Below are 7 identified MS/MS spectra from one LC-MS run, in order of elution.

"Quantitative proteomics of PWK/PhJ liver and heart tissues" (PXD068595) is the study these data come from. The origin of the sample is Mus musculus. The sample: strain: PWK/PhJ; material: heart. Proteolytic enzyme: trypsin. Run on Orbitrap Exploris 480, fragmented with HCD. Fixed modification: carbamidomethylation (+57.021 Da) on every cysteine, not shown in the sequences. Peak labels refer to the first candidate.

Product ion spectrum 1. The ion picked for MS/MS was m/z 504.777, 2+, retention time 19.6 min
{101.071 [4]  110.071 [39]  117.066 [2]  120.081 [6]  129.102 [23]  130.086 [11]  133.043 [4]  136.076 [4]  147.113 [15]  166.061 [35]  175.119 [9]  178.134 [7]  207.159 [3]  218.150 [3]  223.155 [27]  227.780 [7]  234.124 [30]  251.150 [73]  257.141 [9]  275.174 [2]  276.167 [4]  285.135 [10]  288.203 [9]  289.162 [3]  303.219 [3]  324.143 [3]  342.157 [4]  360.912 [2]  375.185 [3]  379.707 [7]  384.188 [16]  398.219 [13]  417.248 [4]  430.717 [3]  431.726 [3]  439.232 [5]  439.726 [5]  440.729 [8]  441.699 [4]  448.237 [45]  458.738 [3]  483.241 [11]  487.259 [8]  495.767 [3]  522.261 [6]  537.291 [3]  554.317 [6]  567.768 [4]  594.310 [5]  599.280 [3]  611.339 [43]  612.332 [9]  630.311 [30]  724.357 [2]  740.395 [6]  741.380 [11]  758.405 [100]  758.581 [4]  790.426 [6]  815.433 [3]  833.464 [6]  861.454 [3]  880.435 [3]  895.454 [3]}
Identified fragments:
- 147.113: y1 +K
- 554.317: y4 +HNR
- 611.339: y5 +G
- 758.405: y6 +F
- 379.707: y6++
- 448.237: y7++ +H
- 251.150: b2 +LH
- 398.219: b3 +F
- 431.726: b7++
- 129.102: y1-H2O
- 130.086: y1-NH3
- 537.291: y4-NH3
- 594.310: y5-NH3
- 741.380: y6-NH3
- 439.726: y7-NH3++
- 223.155: a2
- 495.767: p-H2O++
- 257.141: int(HF-CO)
- 285.135: int(HF)
- 342.157: int(HFG)
- 110.071: H immonium
- 120.081: F immonium
Peptide candidates: {"LHFGHNRK": 0.99}

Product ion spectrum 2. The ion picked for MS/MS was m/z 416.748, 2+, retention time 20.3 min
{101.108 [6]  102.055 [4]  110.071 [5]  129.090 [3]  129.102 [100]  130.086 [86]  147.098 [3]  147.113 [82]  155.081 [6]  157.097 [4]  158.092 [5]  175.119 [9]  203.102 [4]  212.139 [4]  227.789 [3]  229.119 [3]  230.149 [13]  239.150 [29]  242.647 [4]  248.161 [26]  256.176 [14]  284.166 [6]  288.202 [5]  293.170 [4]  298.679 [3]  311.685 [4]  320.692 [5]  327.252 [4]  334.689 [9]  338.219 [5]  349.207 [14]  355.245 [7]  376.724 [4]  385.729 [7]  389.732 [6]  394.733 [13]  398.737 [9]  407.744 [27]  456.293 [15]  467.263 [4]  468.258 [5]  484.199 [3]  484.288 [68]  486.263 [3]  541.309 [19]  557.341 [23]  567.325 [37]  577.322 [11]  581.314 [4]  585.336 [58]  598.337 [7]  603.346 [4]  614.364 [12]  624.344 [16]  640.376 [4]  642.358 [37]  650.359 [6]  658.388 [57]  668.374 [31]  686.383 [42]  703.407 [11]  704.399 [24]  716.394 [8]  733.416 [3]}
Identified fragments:
- 147.113: y1 +K
- 248.161: y2 +T
- 349.207: y3 +T
- 577.322: y5 +VE
- 733.416: y6 +R
- 256.176: b2 +VR
- 355.245: b3 +V
- 484.288: b4 +E
- 242.647: b4++
- 585.336: b5 +T
- 293.170: b5++
- 686.383: b6 +T
- 129.102: y1-H2O
- 130.086: y1-NH3
- 230.149: y2-H2O
- 716.394: y6-NH3
- 239.150: b2-NH3
- 338.219: b3-NH3
- 467.263: b4-NH3
- 567.325: b5-H2O
- 284.166: b5-H2O++
- 668.374: b6-H2O
- 334.689: b6-H2O++
- 327.252: a3
- 456.293: a4
- 557.341: a5
- 658.388: a6
- 407.744: p-H2O++
- 203.102: int(TT)
- 229.119: int(VE)
- 101.108: K immonium
- 102.055: E immonium
Peptide candidates: {"VRVETTK": 0.99}

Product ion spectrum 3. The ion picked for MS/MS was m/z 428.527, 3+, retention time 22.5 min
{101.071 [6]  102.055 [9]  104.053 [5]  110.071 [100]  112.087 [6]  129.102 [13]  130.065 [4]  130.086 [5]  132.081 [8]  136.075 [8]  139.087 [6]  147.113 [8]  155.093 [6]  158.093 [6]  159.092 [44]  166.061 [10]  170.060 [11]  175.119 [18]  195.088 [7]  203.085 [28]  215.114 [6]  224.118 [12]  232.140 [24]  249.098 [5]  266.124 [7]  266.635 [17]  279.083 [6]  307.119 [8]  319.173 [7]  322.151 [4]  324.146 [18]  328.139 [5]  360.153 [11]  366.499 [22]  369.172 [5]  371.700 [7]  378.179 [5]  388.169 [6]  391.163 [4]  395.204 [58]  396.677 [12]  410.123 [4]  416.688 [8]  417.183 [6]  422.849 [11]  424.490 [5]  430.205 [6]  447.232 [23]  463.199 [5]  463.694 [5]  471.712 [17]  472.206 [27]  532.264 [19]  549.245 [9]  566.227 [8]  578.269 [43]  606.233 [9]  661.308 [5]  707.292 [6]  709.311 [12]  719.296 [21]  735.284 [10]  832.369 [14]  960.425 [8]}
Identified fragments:
- 175.119: y1 +R
- 232.140: y2 +G
- 395.204: y3 +Y
- 532.264: y4 +H
- 266.635: y4++
- 661.308: y5 +E
- 832.369: y7 +GN
- 416.688: y7++
- 960.425: y8 +Q
- 549.245: y9++ +H
- 366.499: y9+++
- 324.146: b2 +WH
- 158.093: y1-NH3
- 215.114: y2-NH3
- 378.179: y3-NH3
- 322.151: y5-H2O++
- 471.712: y8-H2O++
- 472.206: y8-NH3++
- 735.284: b6-NH3
- 422.849: p-NH3+++
- 266.124: int(HQ)
- 101.071: Q immonium
- 102.055: E immonium
- 110.071: H immonium
- 112.087: R-NH3 immonium
- 136.075: Y immonium
- 159.092: W immonium
Peptide candidates: {"WHQGNEHYGR": 0.99}
Likely co-fragmented peptide: M[Oxidation]MMQSGR (2+, m/z 428.68): b2 279.083, y3 319.173, b3 410.123, y4 447.232, y5 578.269, y6 709.311

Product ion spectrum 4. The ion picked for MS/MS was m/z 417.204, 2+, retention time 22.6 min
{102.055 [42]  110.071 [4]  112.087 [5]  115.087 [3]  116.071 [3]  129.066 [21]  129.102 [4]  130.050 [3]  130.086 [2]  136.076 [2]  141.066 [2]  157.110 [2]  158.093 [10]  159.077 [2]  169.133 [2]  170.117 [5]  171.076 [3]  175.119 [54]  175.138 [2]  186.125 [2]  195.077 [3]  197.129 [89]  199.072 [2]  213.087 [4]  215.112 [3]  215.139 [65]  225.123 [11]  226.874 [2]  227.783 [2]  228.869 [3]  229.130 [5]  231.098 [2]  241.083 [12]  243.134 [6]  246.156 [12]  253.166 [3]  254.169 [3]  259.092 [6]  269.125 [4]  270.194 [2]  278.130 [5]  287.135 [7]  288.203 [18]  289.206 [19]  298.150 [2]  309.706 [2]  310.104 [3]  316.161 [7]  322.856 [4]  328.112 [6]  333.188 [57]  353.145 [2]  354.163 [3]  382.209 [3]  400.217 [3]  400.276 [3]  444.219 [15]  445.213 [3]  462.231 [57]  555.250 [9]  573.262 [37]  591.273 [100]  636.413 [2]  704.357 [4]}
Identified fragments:
- 175.119: y1 +R
- 246.156: y2 +A
- 333.188: y3 +S
- 462.231: y4 +E
- 591.273: y5 +E
- 704.357: y6 +I
- 243.134: b2 +EI
- 157.110: y1-H2O
- 158.093: y1-NH3
- 229.130: y2-NH3
- 316.161: y3-NH3
- 444.219: y4-H2O
- 573.262: y5-H2O
- 287.135: y5-H2O++
- 225.123: b2-H2O
- 354.163: b3-H2O
- 102.055: a1
- 215.139: a2
- 141.066: int(SA-H2O)
- 159.077: int(SA)
- 231.098: int(EE-CO)
- 241.083: int(EE-H2O)
- 259.092: int(EE)
- 112.087: R-NH3 immonium
Peptide candidates: {"EIEESAR": 0.99}

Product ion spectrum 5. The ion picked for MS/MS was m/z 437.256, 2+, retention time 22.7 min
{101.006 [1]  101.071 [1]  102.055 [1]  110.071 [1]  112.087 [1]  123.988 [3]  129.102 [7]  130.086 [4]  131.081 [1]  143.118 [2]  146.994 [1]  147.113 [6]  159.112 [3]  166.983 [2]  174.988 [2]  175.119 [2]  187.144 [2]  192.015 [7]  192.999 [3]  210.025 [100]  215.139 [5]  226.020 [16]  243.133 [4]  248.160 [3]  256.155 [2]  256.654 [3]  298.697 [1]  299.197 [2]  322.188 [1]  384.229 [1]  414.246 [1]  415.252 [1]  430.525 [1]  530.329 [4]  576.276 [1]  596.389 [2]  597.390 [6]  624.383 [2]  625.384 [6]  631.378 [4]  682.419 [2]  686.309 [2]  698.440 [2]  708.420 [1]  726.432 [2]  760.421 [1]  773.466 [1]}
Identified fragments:
- 147.113: y1 +K
- 530.329: y5
- 631.378: y6 +T
- 760.421: y7 +E
- 243.133: b2 +LE
- 129.102: y1-H2O
- 130.086: y1-NH3
- 215.139: a2
- 102.055: E immonium
Peptide candidates: {"LETPSAKK": 0.90}

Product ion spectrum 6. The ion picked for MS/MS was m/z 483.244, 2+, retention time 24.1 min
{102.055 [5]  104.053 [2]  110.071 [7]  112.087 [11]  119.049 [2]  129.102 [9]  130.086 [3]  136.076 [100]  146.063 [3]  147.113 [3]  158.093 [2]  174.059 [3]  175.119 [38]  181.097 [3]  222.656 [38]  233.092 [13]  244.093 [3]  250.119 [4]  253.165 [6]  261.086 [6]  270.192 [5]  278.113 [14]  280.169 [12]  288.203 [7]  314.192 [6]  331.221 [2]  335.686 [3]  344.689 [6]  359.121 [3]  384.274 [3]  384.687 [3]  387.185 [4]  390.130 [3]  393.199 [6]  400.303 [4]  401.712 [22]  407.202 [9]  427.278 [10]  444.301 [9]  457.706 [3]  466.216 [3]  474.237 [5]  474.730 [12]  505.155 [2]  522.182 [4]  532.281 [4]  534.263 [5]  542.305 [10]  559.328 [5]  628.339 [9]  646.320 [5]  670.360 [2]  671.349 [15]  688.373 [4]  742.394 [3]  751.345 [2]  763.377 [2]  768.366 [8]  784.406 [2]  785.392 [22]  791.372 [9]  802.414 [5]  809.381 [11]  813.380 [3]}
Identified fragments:
- 175.119: y1 +R
- 331.221: y2 +R
- 444.301: y3 +I
- 559.328: y4 +D
- 280.169: y4++
- 688.373: y5 +E
- 344.689: y5++
- 802.414: y6 +N
- 401.712: y6++
- 278.113: b2 +YN
- 522.182: b4 +ED
- 791.372: b6 +IR
- 158.093: y1-NH3
- 314.192: y2-NH3
- 427.278: y3-NH3
- 542.305: y4-NH3
- 670.360: y5-H2O
- 671.349: y5-NH3
- 335.686: y5-H2O++
- 784.406: y6-H2O
- 785.392: y6-NH3
- 393.199: y6-NH3++
- 261.086: b2-NH3
- 390.130: b3-NH3
- 505.155: b4-NH3
- 387.185: b6-H2O++
- 250.119: a2
- 763.377: a6
- 474.237: p-H2O++
- 474.730: p-NH3++
- 244.093: int(NE)
- 270.192: int(IR)
- 359.121: int(NED)
- 102.055: E immonium
- 112.087: R-NH3 immonium
- 136.076: Y immonium
Peptide candidates: {"YNEDIRR": 0.99}

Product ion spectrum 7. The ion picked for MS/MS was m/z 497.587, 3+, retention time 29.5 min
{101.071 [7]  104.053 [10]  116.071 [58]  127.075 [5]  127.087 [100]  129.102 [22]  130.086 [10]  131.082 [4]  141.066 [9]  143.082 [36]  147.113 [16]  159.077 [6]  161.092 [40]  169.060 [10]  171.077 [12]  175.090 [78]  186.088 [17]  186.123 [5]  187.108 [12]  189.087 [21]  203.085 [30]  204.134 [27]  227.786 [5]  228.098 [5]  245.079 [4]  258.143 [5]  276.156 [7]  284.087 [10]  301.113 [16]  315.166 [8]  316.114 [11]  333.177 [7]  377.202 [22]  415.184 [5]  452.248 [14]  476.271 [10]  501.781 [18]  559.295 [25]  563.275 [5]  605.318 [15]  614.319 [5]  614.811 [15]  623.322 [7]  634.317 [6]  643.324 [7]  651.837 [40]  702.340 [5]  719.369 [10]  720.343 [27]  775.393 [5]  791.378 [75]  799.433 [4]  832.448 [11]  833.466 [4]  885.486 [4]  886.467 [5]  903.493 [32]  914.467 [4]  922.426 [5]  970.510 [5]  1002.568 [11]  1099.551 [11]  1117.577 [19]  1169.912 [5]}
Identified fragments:
- 147.113: y1 +K
- 204.134: y2 +G
- 333.177: y3 +E
- 719.369: y6 +RTE
- 832.448: y7 +L
- 903.493: y8 +A
- 452.248: y8++
- 1002.568: y9 +V
- 501.781: y9++
- 1117.577: y10 +D
- 559.295: y10++
- 623.322: y11++ +Q
- 651.837: y12++ +G
- 189.087: b2 +ST
- 129.102: y1-H2O
- 130.086: y1-NH3
- 186.123: y2-H2O
- 187.108: y2-NH3
- 315.166: y3-H2O
- 702.340: y6-NH3
- 885.486: y8-H2O
- 886.467: y8-NH3
- 614.319: y11-H2O++
- 614.811: y11-NH3++
- 643.324: y12-NH3++
- 171.077: b2-H2O
- 228.098: b3-H2O
- 161.092: a2
- 301.113: int(GQD)
- 316.114: int(EEG)
- 101.071: Q immonium
Peptide candidates: {"STGQDVALRTEEGK": 0.99}
Likely co-fragmented peptide: AMADEVTEK (2+, m/z 497.23): b2 203.085, y2 276.156, y3 377.202, y4 476.271, y5 605.318, y6 720.343, y7 791.378